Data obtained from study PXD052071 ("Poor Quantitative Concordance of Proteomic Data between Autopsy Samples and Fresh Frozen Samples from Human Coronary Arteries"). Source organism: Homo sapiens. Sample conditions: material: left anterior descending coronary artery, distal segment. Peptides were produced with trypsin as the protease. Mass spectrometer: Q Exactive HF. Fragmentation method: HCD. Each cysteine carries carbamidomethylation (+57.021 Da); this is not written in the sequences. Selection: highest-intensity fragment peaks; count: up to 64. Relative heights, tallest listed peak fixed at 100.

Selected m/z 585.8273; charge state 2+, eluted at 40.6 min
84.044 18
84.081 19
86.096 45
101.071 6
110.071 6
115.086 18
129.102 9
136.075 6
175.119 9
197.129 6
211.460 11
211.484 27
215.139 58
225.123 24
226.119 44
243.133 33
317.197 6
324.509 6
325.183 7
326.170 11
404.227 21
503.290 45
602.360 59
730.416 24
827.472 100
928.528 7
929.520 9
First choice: ELTPQVVSAAR 99%
PTMs: none; Chemical formula: C50H87N15O17; Error: -0.3 ppm; Bond coverage: 8 of 10; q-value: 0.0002; Source protein: Vinculin (VCL, P18206); Protein positions: 670-680; Taxon: Homo sapiens; Measured neutral mass: 1169.640 Da
Fragment annotation:
827.47 y8
602.36 y6
215.14 a2
86.10 immonium L/I
503.29 y5
226.12 internal PQ
243.13 b2
225.12 b2-H2O
730.42 y7
404.23 y4
84.04 immonium E-H2O
326.17 b3-H2O
175.12 y1
928.53 y9
317.20 y3
101.07 immonium Q